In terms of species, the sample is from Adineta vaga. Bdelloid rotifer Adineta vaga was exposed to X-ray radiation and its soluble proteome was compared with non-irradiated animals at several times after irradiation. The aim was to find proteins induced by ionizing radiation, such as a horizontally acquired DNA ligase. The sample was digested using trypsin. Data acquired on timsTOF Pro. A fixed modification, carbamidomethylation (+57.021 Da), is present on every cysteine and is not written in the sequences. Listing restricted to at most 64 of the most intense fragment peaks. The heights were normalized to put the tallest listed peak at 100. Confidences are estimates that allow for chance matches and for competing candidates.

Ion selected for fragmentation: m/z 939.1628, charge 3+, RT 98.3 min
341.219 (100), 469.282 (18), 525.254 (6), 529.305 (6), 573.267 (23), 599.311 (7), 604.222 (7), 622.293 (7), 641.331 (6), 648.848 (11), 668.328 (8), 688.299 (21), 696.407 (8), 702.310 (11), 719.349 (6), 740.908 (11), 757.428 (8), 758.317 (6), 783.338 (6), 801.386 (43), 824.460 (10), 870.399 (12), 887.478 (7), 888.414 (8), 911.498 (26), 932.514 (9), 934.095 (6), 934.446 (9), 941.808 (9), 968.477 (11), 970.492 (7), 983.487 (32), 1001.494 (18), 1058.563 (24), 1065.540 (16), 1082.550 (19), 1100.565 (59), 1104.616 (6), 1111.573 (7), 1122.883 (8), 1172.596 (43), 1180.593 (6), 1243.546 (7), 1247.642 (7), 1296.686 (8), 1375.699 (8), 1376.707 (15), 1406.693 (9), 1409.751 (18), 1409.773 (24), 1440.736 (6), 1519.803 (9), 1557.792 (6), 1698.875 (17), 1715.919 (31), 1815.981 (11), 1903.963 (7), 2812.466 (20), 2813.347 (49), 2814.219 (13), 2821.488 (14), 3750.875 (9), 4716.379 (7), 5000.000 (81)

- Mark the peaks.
  341.219 y3, 1100.565 b10, 801.386 b7, 1172.596 y10, 983.487 b9-H2O, 1715.919 y15, 911.498 y8, 1058.563 y9, 1409.773 b13, 573.267 b5, 688.299 b6, 1082.550 b10-H2O, 1001.494 b9, 469.282 y4, 1698.875 y15-NH3, 870.399 b8-H2O, 824.460 y7, 1406.693 y12, 1519.803 y13, 696.407 y6, 888.414 b8, 668.328 y11++, 1296.686 b12, 1180.593 b11-NH3

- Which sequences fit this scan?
  1) VDMLNDISIVPVIAYNFSQNIQPPK (99%)

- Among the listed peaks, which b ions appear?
  b5, b6, b7, b8, b9, b10, b12 and b13.